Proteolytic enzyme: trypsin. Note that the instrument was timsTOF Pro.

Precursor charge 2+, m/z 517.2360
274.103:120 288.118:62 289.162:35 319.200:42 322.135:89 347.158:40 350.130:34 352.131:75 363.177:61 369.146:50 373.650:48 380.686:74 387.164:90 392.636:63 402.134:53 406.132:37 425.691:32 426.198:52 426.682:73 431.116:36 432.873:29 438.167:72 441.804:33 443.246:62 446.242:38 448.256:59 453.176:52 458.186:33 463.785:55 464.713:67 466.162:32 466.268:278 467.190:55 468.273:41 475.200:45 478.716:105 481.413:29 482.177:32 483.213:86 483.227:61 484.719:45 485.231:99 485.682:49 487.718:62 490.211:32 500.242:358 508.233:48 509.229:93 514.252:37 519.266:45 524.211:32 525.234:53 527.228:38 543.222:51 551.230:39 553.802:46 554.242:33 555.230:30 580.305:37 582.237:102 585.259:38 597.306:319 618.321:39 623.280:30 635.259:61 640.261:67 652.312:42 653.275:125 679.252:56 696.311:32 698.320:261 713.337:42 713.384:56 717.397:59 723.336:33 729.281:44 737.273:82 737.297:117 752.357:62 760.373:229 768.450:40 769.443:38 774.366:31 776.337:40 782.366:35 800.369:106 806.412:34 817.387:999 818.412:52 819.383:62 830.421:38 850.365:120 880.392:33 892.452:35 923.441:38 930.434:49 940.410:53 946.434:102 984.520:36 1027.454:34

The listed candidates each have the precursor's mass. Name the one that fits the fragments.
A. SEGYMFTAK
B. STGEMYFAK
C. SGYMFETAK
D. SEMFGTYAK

A (SEGYMFTAK). b and y ions with a match: 8 for A, 1 for B, 2 for C and 2 for D.

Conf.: firm
Assignments:
ion	m/z
b3	274.103
y3	319.200
internal GYM	352.131
y6²⁺	380.686
y4-H2O	448.256
y8-H2O²⁺	464.713
y4	466.268
prec-H2O²⁺	508.233
y5	597.306
y6	760.373
y7-NH3	800.369
y7	817.387
y8	946.434